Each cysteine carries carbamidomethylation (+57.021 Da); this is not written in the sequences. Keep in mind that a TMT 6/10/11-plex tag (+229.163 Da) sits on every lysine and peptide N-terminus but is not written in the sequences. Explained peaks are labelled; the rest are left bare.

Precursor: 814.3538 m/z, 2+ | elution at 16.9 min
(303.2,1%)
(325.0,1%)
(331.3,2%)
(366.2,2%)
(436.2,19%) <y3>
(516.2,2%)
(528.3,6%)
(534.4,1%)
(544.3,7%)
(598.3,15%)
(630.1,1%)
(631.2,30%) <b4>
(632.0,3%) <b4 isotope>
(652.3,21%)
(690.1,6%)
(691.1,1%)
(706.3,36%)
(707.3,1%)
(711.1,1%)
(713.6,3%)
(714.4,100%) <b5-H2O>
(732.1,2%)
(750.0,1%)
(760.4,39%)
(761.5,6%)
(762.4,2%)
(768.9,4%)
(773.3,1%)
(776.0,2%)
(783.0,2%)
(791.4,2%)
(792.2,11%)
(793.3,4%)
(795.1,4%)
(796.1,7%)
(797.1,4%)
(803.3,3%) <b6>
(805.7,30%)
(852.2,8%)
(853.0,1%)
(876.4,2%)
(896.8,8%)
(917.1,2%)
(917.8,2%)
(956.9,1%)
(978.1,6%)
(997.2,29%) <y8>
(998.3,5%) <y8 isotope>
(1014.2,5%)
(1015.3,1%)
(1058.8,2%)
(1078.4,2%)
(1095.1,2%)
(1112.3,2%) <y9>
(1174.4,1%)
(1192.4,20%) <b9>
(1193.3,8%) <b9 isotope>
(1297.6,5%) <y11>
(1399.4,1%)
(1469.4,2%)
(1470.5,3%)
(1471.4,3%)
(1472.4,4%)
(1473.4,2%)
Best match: TGQDTANCDTCR (0.99)
Modifications: only the fixed ones; Calculated mass: 1626.6929 Da; Share of listed intensity explained: 44%; Backbone bonds with an ion: 5 of 11; Organism: Mus musculus; Order not fixed by the main ion series: G2-Q3, T5-A6, N7-D9, T10-R12

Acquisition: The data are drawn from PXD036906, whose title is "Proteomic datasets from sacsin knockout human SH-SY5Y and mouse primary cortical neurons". The sample was prepared from Mus musculus. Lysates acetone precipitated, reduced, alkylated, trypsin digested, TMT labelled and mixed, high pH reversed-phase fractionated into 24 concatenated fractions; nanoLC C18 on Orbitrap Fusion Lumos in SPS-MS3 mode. For digestion, trypsin was used. Tandem mass spectra were obtained by CID. Fragment tolerance: 0.5 m/z.